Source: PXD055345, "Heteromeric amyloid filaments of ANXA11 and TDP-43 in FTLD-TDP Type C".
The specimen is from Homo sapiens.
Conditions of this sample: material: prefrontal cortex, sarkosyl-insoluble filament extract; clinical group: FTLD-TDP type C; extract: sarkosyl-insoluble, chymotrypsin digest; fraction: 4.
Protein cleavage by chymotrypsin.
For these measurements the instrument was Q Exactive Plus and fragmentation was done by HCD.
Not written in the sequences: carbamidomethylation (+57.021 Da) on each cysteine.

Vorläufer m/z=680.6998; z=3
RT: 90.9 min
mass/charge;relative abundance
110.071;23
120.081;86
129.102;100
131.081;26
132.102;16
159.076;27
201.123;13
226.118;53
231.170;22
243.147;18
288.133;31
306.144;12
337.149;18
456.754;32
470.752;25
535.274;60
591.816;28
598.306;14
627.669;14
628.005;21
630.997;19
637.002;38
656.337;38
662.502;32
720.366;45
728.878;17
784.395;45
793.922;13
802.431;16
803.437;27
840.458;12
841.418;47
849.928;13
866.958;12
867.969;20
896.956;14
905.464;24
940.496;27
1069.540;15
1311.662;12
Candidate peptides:
1. ASFIERVHELEQQNKVL (prob. 99%)
Chemical formula: C90H146N26O28 | Bonds covered: 12 of 16 | Organism: Homo sapiens | Stretches of unproven order: A1-S2, I4-V7
Fragment ions: 110.071 H immonium, 120.081 F immonium, 131.081 a2, 132.102 y1, 159.076 b2, 231.170 y2, 243.147 int. NK, 288.133 b3-H2O, 306.144 b3, 470.752 b8^2+, 535.274 b9^2+, 591.816 b10^2+, 628.005 y15^3+, 656.337 b11^2+, 720.366 b12^2+, 784.395 b13^2+, 802.431 y13-H2O^2+, 803.437 b7, 840.458 y7-H2O, 841.418 b14^2+, 867.969 y14^2+, 896.956 b15-NH3^2+, 905.464 b15^2+, 940.496 b8, 1069.540 b9, 1311.662 b11